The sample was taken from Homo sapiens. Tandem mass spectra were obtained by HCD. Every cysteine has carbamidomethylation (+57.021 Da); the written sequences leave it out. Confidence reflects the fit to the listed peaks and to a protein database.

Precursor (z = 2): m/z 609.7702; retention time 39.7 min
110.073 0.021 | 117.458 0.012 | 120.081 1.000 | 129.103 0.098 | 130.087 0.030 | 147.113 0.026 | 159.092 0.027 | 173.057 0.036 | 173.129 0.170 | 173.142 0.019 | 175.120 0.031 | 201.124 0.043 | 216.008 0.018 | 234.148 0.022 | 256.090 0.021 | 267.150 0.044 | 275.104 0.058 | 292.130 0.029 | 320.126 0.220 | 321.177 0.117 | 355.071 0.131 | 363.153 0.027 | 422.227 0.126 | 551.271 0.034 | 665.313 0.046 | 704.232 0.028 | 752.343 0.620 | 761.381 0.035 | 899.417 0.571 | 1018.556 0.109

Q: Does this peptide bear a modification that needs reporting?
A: Modifications to report: none.

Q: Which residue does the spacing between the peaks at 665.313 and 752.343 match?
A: That is a gap of 87.030, so it matches serine (S) (residue mass 87.032).

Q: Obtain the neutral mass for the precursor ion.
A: The calculation (m/z − 1.00728) × 2 returns 1217.526 Da.

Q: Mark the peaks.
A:
147.113: y(1)
234.148: y(2)
321.177: y(3)
422.227: y(4)
551.271: y(5)
665.313: y(6)
752.343: y(7)
899.417: y(8)
173.057: b(2)
320.126: b(3)
129.103: y(1)-H2O
130.087: y(1)-NH3
292.130: a(3)
120.081: imm F

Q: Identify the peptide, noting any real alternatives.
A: DGFFSNETSSK, very strong

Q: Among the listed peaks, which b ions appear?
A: b2 and b3.

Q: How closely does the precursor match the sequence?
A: The deviation from the calculated m/z of 609.7673 is +4.8 ppm.

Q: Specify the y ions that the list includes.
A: y1, y2, y3, y4, y5, y6, y7 and y8.